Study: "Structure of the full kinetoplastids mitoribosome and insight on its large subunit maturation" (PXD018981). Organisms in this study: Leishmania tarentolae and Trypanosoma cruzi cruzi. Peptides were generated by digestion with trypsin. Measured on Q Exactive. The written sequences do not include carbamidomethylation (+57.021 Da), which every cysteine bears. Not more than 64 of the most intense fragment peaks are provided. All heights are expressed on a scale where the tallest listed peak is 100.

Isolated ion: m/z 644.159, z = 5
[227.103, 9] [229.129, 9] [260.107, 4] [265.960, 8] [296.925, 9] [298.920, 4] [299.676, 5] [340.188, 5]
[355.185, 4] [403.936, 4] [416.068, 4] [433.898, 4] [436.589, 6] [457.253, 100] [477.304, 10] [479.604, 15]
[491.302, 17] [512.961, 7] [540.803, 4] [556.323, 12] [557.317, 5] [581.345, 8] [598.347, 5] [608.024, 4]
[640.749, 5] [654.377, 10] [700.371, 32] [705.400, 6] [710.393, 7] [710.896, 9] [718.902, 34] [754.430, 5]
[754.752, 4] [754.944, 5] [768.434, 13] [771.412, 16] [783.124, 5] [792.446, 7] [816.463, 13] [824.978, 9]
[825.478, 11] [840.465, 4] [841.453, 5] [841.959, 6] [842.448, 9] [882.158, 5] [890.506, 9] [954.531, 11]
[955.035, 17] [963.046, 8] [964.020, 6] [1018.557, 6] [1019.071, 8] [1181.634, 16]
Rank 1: THVAAVFRDAVGVLVFGGVALSSRGALYVER - about even
Measured neutral mass: 3215.759 Da
Peak assignments:
[227.103, 9](?) [229.129, 9](?) [260.107, 4](?) [265.960, 8](?) [296.925, 9](?) [298.920, 4](?) [299.676, 5](?) [340.188, 5](y(5) 2+)
[355.185, 4](?) [403.936, 4](?) [416.068, 4](?) [433.898, 4](?) [436.589, 6](?) [457.253, 100](?) [477.304, 10](?) [479.604, 15](b(14) 3+)
[491.302, 17](?) [512.961, 7](?) [540.803, 4](?) [556.323, 12](?) [557.317, 5](?) [581.345, 8](?) [598.347, 5](?) [608.024, 4](?)
[640.749, 5](p-NH3 5+) [654.377, 10](?) [700.371, 32](?) [705.400, 6](?) [710.393, 7](b(14)-NH3 2+) [710.896, 9](y(13) 2+) [718.902, 34](b(14) 2+) [754.430, 5](?)
[754.752, 4](?) [754.944, 5](?) [768.434, 13](b(15) 2+) [771.412, 16](?) [783.124, 5](?) [792.446, 7](?) [816.463, 13](?) [824.978, 9](?)
[825.478, 11](?) [840.465, 4](?) [841.453, 5](y(16) 2+) [841.959, 6](b(16) 2+) [842.448, 9](?) [882.158, 5](?) [890.506, 9](?) [954.531, 11](?)
[955.035, 17](?) [963.046, 8](?) [964.020, 6](?) [1018.557, 6](?) [1019.071, 8](?) [1181.634, 16](?)